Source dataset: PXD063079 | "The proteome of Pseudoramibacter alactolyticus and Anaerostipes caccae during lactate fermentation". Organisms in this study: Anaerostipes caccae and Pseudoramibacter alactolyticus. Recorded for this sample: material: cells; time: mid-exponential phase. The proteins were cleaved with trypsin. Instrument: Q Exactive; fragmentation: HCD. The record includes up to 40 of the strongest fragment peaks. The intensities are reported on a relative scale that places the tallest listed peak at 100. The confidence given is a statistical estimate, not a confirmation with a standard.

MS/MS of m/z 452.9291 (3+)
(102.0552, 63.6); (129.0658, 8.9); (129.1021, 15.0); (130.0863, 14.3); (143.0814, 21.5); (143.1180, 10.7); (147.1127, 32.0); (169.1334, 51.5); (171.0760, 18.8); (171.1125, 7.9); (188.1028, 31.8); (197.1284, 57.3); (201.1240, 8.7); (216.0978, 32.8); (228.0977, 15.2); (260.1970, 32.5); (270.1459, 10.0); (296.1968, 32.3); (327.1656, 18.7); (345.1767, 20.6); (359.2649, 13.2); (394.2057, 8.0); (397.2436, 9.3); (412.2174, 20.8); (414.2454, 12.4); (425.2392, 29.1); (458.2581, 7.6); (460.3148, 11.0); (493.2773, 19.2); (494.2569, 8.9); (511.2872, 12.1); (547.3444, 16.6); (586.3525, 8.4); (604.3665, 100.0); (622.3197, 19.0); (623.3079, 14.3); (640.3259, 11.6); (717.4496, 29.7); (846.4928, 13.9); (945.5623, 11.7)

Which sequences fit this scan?
NTPVVELGSTVIK [very strong]

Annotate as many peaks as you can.
ion	m/z
immonium E	102.06
y1-H2O+	129.10
y1-NH3+	130.09
internal LG-CO	143.12
y1+	147.11
internal PV-CO	169.13
internal LG	171.11
a2+	188.10
internal PV	197.13
internal TV	201.12
b2+	216.10
y2+	260.20
internal PVV	296.20
internal GSTV	345.18
y3+	359.26
b4-H2O+	394.21
internal TPVV	397.24
b4+	412.22
internal PVVE	425.24
y4+	460.31
b5-H2O+	493.28
b5-NH3+	494.26
b5+	511.29
y5+	547.34
y6-H2O+	586.35
y6+	604.37
b6-H2O+	622.32
b6-NH3+	623.31
b6+	640.33
y7+	717.45
y8+	846.49
y9+	945.56